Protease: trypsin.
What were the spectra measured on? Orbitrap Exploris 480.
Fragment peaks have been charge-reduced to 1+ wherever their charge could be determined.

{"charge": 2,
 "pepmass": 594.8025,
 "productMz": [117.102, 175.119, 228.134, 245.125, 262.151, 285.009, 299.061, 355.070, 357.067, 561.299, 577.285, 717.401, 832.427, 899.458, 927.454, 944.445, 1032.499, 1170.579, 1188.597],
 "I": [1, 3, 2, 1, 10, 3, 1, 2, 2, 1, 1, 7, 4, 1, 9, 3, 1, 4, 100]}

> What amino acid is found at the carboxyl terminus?
Arginine, R.

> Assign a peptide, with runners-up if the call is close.
VQEDRAVESR
Conf.: near certain, 99%

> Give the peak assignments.
- y1 +R, 175.119
- y2 +S, 262.151
- y5 +AVE, 561.299
- y6 +R, 717.401
- y7 +D, 832.427
- b2 +VQ, 228.134
- b8, 927.454
- y2-NH3, 245.125
- y8-NH3, 944.445
- a8, 899.458
- p, 1188.597

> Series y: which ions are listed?
y1, y2, y5, y6 and y7.